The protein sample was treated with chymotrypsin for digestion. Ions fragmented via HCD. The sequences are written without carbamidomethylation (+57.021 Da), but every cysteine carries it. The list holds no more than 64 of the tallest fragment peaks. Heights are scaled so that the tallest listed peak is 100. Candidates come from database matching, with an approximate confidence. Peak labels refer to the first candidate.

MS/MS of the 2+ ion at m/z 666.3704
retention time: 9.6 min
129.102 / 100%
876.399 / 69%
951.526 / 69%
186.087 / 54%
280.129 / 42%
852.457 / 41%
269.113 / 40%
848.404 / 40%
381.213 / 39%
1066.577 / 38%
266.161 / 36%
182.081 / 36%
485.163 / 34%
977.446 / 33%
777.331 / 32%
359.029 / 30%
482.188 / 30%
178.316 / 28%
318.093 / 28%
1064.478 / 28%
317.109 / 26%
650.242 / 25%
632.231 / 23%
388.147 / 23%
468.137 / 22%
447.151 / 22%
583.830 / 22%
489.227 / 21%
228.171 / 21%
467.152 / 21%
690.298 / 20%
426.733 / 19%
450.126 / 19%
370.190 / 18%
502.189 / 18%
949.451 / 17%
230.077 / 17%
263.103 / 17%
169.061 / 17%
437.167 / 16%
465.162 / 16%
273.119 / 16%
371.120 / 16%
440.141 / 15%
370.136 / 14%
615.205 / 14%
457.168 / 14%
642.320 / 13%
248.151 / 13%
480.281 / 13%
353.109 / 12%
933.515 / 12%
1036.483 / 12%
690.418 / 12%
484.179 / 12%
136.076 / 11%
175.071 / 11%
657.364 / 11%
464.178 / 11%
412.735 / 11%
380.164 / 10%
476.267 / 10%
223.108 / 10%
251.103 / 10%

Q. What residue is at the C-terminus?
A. Phenylalanine, F.

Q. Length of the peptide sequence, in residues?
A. 12 amino acid residues.

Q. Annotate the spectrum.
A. y3 +KSF (381.21), y4 +V (480.28), y6 +PI (690.42), y10 (1066.58), b2 +HK (266.16), b6 (642.32), b7²⁺ +P (370.19), b8 +I (852.46), b8²⁺ (426.73), b9 +V (951.53), b9²⁺ (476.27), b11²⁺ +KS (583.83), b2-H2O (248.15), b9-H2O (933.52), precursor-H2O²⁺ (657.36)

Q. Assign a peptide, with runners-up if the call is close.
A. HKTSTSPIVKSF
Est. probability: 99%
Alternatives: none close

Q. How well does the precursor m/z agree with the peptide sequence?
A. Compared with the calculated m/z (666.3695), the error amounts to +1.3 ppm.

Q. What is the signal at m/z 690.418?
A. m/z 690.418 corresponds to y6, i.e. the last 6 residues (PIVKSF), charge 1+.

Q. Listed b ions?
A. b2, b6, b7, b8, b9 and b11.

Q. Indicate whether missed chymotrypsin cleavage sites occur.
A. No missed sites.